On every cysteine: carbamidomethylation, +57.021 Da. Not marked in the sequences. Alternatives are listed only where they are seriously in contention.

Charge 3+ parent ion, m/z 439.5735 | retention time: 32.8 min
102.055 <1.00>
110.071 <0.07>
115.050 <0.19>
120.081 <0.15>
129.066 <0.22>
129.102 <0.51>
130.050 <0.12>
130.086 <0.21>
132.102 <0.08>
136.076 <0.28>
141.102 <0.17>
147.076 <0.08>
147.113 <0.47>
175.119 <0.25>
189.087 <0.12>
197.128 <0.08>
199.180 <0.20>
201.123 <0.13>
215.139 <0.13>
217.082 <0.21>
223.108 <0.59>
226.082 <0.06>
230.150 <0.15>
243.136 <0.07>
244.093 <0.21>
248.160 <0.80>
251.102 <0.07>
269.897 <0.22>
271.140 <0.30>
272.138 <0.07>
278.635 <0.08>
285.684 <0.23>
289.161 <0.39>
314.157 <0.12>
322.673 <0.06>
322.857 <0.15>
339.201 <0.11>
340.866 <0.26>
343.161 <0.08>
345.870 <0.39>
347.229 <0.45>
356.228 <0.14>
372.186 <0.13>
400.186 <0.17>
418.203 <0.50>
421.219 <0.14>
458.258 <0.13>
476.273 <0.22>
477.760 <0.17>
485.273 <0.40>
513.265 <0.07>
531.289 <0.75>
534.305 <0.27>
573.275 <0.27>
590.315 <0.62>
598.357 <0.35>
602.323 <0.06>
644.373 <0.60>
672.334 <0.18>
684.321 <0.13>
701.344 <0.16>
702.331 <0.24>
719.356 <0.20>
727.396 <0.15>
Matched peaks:
y1 +K: 147.11
y2 +T: 248.16
y3 +V: 347.23
y4 +E: 476.27
y5 +N: 590.32
y6 +E: 719.36
b2 +IK(gg): 356.23
b3 +E: 485.27
b3^2: 243.14
b4 +L: 598.36
b5 +E: 727.40
b6^2 +N: 421.22
y1-18: 129.10
y1-17: 130.09
y2-18: 230.15
y4-18: 458.26
y6-18: 701.34
y6-17: 702.33
b2-17: 339.20
NEV internal: 343.16
imm(E): 102.06
Best hit: IK(gg)ELENEVTK
Chance of being right: 0.99
Next best: n/a
Modifications: a diglycine remnant of ubiquitin on K2 | Cleavages seen: 8 of 9 | Taxon: Mus musculus

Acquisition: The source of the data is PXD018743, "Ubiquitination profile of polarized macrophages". In terms of species, the sample is from Mus musculus. Sample conditions: material: macrophages; treatment: vehicle (PBS); extract: K-ε-GG ubiquitin remnant peptide enrichment. Proteins were subjected to digestion with trypsin. Instrument: Q Exactive (fragmentation by HCD).